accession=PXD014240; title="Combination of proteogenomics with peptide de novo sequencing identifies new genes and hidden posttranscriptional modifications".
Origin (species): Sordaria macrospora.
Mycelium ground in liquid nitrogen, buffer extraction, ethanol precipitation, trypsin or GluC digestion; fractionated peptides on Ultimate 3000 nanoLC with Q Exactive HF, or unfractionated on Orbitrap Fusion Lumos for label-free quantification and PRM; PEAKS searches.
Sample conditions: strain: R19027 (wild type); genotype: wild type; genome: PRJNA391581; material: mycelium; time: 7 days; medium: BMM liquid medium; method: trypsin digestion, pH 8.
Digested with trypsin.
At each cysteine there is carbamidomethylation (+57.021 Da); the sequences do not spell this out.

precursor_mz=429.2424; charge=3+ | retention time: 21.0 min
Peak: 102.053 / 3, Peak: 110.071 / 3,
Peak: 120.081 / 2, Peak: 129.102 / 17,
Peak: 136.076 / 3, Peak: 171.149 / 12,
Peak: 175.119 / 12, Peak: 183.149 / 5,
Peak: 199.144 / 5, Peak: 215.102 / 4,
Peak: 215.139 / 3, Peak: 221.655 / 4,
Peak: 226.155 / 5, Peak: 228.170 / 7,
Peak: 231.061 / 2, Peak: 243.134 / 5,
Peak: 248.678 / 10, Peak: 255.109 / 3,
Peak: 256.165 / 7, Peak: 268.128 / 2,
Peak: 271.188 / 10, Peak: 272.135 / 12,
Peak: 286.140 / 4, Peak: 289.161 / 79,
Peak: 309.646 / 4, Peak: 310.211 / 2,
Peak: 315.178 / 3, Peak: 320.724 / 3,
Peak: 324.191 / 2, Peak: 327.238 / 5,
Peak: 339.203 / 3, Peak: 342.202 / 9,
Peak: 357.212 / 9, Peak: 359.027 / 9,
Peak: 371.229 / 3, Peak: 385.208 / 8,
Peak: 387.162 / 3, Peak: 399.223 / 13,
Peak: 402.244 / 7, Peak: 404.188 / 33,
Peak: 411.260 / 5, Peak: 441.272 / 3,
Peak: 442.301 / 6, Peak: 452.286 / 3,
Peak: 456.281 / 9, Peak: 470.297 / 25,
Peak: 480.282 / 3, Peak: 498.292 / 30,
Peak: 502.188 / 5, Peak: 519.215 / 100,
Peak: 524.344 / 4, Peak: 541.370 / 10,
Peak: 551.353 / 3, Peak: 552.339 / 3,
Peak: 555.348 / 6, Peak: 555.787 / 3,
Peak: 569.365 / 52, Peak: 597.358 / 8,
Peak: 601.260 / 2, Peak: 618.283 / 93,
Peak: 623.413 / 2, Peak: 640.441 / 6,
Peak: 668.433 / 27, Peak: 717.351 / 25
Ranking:
1. VKEIVVVDDNR (98%)
Error: +1.2 ppm | Intensity explained: 75% | Backbone bonds with an ion: 9 of 10 | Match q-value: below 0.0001 | From protein: Dipeptidyl-peptidase V (SMACR_04565, A0A8S9A5Q7) | Location: 738-748 | Organism: Sordaria macrospora | Residues whose order the peaks leave open: V1-K2
Matched peaks: 102.05 immonium E, 171.15 int(VV-CO), 175.12 y1, 199.14 int(VV), 215.10 int(VD), 215.14 int(EI-CO), 228.17 b2, 231.06 int(DD), 243.13 int(EI), 272.14 y2-NH3, 289.16 y2, 309.65 y5²⁺, 324.19 int(EIV-H2O), 339.20 b3-H2O, 342.20 int(EIV), 357.21 b3, 371.23 int(KEI), 387.16 y3-NH3, 404.19 y3, 441.27 int(EIVV), 442.30 a4, 452.29 b4-H2O, 470.30 b4, 502.19 y4-NH3, 519.22 y4, 541.37 a5, 551.35 b5-H2O, 552.34 b5-NH3, 569.37 b5, 601.26 y5-NH3, 618.28 y5, 640.44 a6, 668.43 b6, 717.35 y6